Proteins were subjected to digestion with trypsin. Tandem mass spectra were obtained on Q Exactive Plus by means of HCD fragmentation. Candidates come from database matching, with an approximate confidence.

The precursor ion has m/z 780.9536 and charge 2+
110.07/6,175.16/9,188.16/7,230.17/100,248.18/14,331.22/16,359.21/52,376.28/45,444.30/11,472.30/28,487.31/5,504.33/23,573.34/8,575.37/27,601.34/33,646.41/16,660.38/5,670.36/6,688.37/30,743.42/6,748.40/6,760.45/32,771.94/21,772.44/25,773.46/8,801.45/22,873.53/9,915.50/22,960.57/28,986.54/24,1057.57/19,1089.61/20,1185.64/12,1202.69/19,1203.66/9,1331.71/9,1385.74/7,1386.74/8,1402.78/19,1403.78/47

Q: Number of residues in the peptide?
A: 10 residues in total.

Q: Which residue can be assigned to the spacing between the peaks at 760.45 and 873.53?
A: The residue mass of leucine or isoleucine (L/I) is 113.08, which matches the gap of 113.08.

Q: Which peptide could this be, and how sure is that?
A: (tmt)-EIESINAAQK(tmt)
Match confidence: 0.99

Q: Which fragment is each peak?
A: {"230.17": "tag ion", "359.21": "b1", "376.28": "y1", "601.34": "b3", "760.45": "y5", "688.37": "b4", "960.57": "y7", "472.30": "b2", "575.37": "y3", "772.44": "prec-NH3 2+", "986.54": "b7", "504.33": "y2", "915.50": "b6", "801.45": "b5", "771.94": "prec-H2O 2+", "1089.61": "y8", "1057.57": "b8", "1202.69": "y9", "646.41": "y4", "331.22": "a1", "1185.64": "b9", "444.30": "a2", "873.53": "y6", "573.34": "a3", "773.46": "a5", "743.42": "y5-NH3", "670.36": "b4-H2O", "487.31": "y2-NH3", "660.38": "a4"}

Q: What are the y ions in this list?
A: y1, y2, y3, y4, y5, y6, y7, y8 and y9.